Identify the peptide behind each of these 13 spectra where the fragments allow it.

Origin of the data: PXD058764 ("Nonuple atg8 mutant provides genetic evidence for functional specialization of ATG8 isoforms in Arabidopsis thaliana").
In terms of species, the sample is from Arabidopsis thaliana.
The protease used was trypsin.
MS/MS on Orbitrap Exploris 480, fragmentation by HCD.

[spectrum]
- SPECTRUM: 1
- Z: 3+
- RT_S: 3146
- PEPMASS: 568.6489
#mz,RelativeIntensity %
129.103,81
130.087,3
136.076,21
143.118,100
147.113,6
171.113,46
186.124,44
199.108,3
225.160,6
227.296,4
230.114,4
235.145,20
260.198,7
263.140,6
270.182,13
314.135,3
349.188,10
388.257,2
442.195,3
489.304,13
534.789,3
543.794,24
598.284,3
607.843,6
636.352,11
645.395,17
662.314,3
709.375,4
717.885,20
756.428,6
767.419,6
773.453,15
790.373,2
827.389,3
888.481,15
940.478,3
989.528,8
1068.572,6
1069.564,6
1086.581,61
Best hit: no confident match
Measured neutral mass: 1702.925 Da

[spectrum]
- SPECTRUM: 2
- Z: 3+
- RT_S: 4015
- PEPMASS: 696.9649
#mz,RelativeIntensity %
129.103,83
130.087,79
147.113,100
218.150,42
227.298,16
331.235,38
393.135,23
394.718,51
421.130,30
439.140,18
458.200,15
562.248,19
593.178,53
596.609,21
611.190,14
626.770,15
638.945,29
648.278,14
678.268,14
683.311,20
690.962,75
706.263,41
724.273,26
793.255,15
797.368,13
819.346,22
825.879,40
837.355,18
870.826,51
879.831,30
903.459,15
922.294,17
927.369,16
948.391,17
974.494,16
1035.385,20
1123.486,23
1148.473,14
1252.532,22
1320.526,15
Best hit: no confident match
Measured neutral mass: 2087.873 Da

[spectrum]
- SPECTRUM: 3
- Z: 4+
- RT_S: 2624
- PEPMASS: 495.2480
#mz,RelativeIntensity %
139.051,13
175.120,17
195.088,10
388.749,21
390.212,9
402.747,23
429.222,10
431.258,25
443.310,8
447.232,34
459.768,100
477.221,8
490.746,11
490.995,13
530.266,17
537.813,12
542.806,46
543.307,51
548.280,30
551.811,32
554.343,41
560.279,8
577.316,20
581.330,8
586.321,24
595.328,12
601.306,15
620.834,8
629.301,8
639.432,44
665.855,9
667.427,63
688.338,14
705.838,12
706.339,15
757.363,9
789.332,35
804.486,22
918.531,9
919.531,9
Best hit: no peptide assigned
Measured neutral mass: 1976.963 Da

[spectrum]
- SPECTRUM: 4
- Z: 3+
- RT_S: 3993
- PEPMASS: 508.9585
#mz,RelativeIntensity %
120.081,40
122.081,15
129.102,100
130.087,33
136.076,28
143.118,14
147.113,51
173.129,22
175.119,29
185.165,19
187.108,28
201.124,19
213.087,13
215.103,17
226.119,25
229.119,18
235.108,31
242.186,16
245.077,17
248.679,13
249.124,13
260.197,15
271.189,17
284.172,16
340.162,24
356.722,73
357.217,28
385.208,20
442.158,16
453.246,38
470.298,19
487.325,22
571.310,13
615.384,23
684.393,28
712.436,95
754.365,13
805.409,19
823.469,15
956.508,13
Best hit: no confident match
Measured neutral mass: 1523.854 Da

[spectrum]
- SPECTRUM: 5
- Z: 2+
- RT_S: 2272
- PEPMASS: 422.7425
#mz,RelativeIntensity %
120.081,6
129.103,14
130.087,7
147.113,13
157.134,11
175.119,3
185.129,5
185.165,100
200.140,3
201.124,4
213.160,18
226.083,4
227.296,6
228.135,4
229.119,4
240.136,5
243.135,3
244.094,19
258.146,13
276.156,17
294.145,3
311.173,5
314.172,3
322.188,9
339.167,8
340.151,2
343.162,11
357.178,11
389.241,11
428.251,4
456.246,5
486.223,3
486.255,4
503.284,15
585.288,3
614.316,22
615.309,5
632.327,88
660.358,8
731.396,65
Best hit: LVENLEK, highly likely, 95%
Molecular formula: C37H65N9O13; Error: +0.3 ppm; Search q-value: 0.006; Measured neutral mass: 843.470 Da
Matched peaks:
* 147.113 = y1 +K
* 276.156 = y2 +E
* 389.241 = y3 +L
* 503.284 = y4 +N
* 632.327 = y5 +E
* 731.396 = y6 +V
* 213.160 = b2 +LV
* 456.246 = b4 +EN
* 129.103 = y1-H2O
* 130.087 = y1-NH3
* 258.146 = y2-H2O
* 486.255 = y4-NH3
* 614.316 = y5-H2O
* 185.165 = a2
* 428.251 = a4
* 200.140 = int NL-CO
* 201.124 = int VE-CO
* 226.083 = int EN-H2O
* 228.135 = int NL
* 229.119 = int VE
* 243.135 = int LE
* 244.094 = int EN
* 339.167 = int ENL-H2O
* 343.162 = int VEN
* 357.178 = int ENL
* 486.223 = int ENLE

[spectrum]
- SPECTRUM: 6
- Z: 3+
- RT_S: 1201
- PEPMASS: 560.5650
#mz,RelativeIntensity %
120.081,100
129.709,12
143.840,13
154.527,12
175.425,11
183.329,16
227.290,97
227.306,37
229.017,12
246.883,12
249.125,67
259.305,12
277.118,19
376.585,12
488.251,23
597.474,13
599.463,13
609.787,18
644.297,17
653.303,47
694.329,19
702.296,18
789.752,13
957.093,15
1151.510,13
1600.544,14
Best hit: unidentified
Measured neutral mass: 1678.673 Da

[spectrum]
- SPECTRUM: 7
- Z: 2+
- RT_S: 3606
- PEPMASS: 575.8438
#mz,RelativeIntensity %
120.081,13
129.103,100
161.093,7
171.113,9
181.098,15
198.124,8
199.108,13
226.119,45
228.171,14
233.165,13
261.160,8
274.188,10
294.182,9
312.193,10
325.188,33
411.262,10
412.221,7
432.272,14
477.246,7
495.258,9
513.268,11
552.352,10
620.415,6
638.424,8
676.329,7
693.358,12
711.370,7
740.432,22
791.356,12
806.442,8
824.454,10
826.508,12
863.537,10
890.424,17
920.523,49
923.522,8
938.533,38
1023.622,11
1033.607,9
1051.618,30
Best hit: no peptide assigned
Measured neutral mass: 1149.673 Da

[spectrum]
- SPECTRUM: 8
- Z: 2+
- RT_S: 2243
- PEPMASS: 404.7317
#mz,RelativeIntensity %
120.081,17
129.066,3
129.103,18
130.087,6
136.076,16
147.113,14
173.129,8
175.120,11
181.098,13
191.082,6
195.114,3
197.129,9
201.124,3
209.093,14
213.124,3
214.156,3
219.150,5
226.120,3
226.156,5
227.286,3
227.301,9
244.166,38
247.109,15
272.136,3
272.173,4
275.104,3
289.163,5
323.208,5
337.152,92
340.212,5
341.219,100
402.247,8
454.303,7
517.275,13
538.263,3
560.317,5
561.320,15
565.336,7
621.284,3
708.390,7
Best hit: none found
Measured neutral mass: 807.449 Da

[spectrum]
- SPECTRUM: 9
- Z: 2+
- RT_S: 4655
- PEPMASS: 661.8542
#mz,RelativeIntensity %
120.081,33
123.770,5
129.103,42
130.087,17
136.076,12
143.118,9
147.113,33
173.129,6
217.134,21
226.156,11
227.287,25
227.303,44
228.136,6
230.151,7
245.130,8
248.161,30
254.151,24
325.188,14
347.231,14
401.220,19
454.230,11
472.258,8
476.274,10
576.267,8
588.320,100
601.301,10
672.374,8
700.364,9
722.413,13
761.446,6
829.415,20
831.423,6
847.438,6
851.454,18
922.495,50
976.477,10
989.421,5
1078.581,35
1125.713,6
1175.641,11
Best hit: no reliable match
Measured neutral mass: 1321.694 Da

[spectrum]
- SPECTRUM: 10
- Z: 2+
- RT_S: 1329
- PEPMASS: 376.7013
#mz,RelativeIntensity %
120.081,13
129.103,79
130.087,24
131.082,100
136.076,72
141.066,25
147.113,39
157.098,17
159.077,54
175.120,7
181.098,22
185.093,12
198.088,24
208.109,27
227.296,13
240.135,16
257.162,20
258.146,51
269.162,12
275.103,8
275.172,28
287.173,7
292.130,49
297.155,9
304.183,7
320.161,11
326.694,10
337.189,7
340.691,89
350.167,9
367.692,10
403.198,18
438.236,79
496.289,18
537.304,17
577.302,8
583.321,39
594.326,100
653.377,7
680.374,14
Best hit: GTGVYQK, highly likely, 95%
Molecular formula: C33H53N9O11; Error: +2.1 ppm; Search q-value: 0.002; Organism: Arabidopsis thaliana; Measured neutral mass: 751.388 Da
Matched peaks:
* 147.113 = y1 +K
* 275.172 = y2 +Q
* 438.236 = y3 +Y
* 537.304 = y4 +V
* 594.326 = y5 +G
* 159.077 = b2 +GT
* 129.103 = y1-H2O
* 130.087 = y1-NH3
* 257.162 = y2-H2O
* 258.146 = y2-NH3
* 577.302 = y5-NH3
* 141.066 = b2-H2O
* 198.088 = b3-H2O
* 297.155 = b4-H2O
* 131.082 = a2
* 367.692 = precursor-H2O^2+
* 157.098 = int GV
* 292.130 = int YQ
* 320.161 = int GVY
* 136.076 = Y immonium

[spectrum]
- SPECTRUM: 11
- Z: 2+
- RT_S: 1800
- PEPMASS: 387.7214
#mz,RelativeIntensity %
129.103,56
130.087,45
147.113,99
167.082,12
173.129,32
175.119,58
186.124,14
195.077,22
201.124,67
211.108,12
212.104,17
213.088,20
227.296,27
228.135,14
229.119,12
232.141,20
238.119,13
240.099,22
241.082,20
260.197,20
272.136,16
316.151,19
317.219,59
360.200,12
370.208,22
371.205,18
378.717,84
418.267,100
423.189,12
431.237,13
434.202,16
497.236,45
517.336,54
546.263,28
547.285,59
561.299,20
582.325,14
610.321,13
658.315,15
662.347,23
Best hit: QEVTGLK, highly likely, 95%
Molecular formula: C33H59N9O12; Error: -0.1 ppm; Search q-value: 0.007; Measured neutral mass: 773.428 Da
Matched peaks:
* 147.113 = y1 +K
* 260.197 = y2 +L
* 317.219 = y3 +G
* 418.267 = y4 +T
* 517.336 = y5 +V
* 129.103 = y1-H2O
* 130.087 = y1-NH3
* 201.124 = y4-NH3^2+
* 240.099 = b2-H2O
* 241.082 = b2-NH3
* 497.236 = b5-H2O
* 610.321 = b6-H2O
* 378.717 = precursor-H2O^2+
* 211.108 = int EV-H2O
* 229.119 = int EV

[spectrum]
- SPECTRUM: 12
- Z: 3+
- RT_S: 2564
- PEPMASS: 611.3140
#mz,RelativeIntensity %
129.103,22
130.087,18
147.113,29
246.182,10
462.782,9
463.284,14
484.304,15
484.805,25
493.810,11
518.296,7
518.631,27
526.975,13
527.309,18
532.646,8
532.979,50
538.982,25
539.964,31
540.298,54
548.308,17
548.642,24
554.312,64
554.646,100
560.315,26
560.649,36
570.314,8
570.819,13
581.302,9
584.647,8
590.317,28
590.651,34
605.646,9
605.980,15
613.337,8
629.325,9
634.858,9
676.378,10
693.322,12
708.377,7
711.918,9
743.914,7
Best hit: no confident match
Measured neutral mass: 1830.920 Da

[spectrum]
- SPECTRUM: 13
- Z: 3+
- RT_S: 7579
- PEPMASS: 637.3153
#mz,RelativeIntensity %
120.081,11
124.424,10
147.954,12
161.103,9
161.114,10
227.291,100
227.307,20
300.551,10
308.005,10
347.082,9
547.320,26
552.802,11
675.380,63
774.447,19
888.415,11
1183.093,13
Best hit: MSDFEEAVNLVQASLTR, about even, 60%
Measured neutral mass: 1908.924 Da
Matched peaks:
* 547.320 = y5
* 675.380 = y6 +Q
* 774.447 = y7 +V
* 120.081 = F immonium